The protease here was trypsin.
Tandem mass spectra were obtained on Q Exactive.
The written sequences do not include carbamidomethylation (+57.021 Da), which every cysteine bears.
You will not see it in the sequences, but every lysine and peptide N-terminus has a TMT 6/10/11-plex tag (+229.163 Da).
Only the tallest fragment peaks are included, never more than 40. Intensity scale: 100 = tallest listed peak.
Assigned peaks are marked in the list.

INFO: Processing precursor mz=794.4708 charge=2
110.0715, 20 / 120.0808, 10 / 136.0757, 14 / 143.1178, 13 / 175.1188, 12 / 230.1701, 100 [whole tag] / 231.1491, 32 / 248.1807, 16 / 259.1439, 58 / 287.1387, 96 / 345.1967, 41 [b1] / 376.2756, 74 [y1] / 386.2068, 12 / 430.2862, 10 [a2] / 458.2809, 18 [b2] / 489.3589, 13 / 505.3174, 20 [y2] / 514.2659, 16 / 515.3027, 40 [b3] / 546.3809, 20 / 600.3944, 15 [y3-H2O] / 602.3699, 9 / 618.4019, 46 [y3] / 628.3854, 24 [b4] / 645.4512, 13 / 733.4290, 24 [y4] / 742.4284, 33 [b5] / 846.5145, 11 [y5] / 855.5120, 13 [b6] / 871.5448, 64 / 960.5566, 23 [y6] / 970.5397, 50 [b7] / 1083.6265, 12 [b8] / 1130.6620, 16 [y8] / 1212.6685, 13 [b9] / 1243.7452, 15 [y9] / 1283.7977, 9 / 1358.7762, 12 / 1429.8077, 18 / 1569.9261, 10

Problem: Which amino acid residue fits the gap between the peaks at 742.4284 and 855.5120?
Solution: The interval measures 113.0836 and matches leucine or isoleucine (L/I), residue mass 113.0841.

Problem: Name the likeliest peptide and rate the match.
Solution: DLGINIDIEK
Estimated confidence: 99%

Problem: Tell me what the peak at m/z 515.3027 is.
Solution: The ion b3 accounts for m/z 515.3027: the first 3 residues (DLG), charge 1+.

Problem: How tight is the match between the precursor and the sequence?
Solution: Calculated m/z: 794.4715; error: -0.9 ppm.